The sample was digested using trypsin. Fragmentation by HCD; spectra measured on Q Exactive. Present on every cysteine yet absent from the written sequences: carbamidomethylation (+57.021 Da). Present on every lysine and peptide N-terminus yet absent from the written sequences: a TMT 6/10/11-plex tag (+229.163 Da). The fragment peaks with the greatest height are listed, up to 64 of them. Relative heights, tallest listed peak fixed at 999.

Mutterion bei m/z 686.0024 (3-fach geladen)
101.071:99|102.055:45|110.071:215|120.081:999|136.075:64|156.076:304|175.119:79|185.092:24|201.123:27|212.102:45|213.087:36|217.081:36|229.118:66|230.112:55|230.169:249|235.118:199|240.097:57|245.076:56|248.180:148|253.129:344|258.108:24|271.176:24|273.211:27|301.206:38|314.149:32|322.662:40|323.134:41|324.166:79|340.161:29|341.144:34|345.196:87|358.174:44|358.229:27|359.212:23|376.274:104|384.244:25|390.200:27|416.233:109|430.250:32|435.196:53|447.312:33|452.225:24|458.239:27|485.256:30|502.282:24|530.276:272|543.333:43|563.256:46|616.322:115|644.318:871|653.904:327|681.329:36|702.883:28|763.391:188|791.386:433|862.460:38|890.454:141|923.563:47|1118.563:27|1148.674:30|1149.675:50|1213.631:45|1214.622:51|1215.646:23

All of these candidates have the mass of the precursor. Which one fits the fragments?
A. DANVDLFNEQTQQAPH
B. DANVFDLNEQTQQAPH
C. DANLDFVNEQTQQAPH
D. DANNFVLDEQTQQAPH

The answer is DANNFVLDEQTQQAPH, option D. Counting the matched b and y ions gives 9 for A, 9 for B, 9 for C and 12 for D.

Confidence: 0.99
Annotation:
120.08 → imm. F
644.32 → b4
791.39 → b5
253.13 → y2
156.08 → y1
530.28 → b3
230.17 → whole tag
110.07 → imm. H
235.12 → y2-H2O
763.39 → a5
890.45 → b6
616.32 → a4
416.23 → b2
101.07 → imm. Q
345.20 → b1
324.17 → y3
229.12 → LD internal
240.10 → EQ-H2O internal
245.08 → DE internal
230.11 → QT internal
435.20 → y4-NH3
563.26 → y5-NH3
212.10 → QT-H2O internal
102.06 → imm. E
358.17 → QTQ internal
862.46 → a6
681.33 → y6
217.08 → DE-CO internal
340.16 → QTQ-H2O internal
1118.56 → b8
201.12 → LD-CO internal
502.28 → a3
258.11 → EQ internal
452.23 → y4